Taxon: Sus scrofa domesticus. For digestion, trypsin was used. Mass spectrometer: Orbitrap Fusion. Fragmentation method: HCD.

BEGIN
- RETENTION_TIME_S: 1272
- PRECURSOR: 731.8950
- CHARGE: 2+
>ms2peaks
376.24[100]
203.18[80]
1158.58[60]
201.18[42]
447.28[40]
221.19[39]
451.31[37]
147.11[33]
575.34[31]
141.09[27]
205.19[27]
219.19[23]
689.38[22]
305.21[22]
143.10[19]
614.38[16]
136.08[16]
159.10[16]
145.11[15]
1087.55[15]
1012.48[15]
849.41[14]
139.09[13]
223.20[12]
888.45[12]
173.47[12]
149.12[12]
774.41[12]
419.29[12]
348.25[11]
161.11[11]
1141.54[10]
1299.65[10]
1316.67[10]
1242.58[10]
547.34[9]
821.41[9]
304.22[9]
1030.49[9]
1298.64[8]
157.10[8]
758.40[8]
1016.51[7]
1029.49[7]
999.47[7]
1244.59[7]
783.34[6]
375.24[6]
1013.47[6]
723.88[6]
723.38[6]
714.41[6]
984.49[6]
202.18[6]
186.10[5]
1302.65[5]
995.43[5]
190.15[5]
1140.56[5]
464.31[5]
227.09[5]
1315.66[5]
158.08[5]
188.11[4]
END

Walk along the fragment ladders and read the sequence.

Converting the precursor at m/z 731.8950 (2+) to neutral mass gives 1461.775 Da.

The y ladder begins at 19.018 (water plus a proton) and is read from the C-terminus:
y1 451.31: +432.29 = K(+304.21)
y2 614.38: +163.07 = Y
y3 774.41: +160.03 = C(+57.02)
y4 888.45: +114.04 = N
y5 1016.51: +128.06 = Q
y6 1087.55: +71.04 = A
MH+ exceeds the last y ion by 375.23, corresponding to A with the terminal +304.21

b ladder, read from the N-terminal end, beginning with a proton (1.007):
b1 376.24: +375.23 = A with the terminal +304.21
b2 447.28: +71.04 = A
b3 575.34: +128.06 = Q
b4 689.38: +114.04 = N
b5 849.41: +160.03 = C(+57.02)
b6 1012.48: +163.07 = Y
Last b ion to whole peptide (MH+, less water): 432.29 = K(+304.21)

The spectrum matches (+304.21)-AAQNC(+57.02)YK(+304.21), whose calculated mass is 1461.786 Da.

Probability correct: 99%
Peak annotations: 451.31 y1 | 614.38 y2 | 774.41 y3 | 888.45 y4 | 1016.51 y5 | 1087.55 y6 | 376.24 b1 | 447.28 b2 | 575.34 b3 | 689.38 b4 | 849.41 b5 | 1012.48 b6 | 999.47 y5-NH3 | 995.43 b6-NH3 | 348.25 a1 | 419.29 a2 | 547.34 a3 | 723.38 precursor-NH3++ | 136.08 Imm-Y | 723.88 precursor-NH3++ isotope